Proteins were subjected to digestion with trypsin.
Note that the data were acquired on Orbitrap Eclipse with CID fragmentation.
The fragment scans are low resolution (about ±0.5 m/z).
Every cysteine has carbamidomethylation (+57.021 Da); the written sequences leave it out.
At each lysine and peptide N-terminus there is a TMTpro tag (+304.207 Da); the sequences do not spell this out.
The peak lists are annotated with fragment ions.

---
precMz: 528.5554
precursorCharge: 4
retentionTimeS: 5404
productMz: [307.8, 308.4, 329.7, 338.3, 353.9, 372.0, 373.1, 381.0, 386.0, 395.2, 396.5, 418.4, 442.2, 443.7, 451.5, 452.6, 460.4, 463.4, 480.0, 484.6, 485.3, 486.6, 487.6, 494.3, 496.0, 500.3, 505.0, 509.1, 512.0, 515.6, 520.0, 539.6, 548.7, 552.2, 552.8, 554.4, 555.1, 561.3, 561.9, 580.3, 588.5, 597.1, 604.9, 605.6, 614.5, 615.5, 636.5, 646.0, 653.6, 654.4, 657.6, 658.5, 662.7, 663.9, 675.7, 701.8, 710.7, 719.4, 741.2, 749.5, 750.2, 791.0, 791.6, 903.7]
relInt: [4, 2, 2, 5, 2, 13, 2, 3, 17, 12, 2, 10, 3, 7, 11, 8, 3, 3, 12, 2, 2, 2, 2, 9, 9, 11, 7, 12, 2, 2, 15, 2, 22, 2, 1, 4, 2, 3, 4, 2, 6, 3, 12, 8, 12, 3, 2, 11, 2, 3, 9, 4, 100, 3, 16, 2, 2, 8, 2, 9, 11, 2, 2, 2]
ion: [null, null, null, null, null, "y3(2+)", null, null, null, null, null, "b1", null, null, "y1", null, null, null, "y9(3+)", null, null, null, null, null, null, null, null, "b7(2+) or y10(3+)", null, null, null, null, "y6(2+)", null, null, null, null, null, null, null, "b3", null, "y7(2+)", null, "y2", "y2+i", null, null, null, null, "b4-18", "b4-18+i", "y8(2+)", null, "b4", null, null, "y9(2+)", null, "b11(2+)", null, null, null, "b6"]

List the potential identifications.
LLGSIDIDHTQYK - firm, 99%